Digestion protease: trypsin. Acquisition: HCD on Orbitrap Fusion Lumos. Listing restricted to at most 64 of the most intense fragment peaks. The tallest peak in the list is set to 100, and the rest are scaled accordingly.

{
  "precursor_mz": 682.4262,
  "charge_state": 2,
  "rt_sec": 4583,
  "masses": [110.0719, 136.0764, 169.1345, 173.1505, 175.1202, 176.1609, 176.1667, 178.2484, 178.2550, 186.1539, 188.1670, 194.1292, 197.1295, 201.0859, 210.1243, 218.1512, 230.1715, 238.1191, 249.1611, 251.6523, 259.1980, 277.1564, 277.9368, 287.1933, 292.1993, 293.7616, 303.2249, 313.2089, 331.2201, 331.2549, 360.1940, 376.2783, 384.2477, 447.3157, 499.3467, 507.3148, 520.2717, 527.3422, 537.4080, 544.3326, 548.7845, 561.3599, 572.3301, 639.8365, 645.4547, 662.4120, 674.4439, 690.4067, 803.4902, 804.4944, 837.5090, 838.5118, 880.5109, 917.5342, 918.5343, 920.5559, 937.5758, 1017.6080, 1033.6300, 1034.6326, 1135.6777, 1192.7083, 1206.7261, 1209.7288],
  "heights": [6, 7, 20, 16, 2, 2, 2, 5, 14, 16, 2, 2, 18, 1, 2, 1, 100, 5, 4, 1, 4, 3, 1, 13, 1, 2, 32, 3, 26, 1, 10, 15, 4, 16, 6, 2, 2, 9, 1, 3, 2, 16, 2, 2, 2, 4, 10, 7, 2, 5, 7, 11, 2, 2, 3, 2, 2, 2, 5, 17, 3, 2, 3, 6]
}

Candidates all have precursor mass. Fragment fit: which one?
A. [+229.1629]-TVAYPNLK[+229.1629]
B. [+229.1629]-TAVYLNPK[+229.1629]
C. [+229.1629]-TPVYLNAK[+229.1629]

The peptide is [+229.1629]-TPVYLNAK[+229.1629] (C). The b and y ion matches total 3 for A, 3 for B and 11 for C.

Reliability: 99%
Peak identities: 376.2783 (y1 +K[+229.1629]); 447.3157 (y2 +A); 561.3599 (y3 +N); 674.4439 (y4 +L); 837.5090 (y5 +Y); 1033.6300 (y7 +PV); 331.2201 (b1 +[+229.1629]-T); 527.3422 (b3 +PV); 690.4067 (b4 +Y); 803.4902 (b5 +L); 917.5342 (b6 +N); 544.3326 (y3-17); 303.2249 (a1); 499.3467 (a3); 662.4120 (a4); 360.1940 (internal PVY); 136.0764 (immonium Y); 230.1715 (whole tag)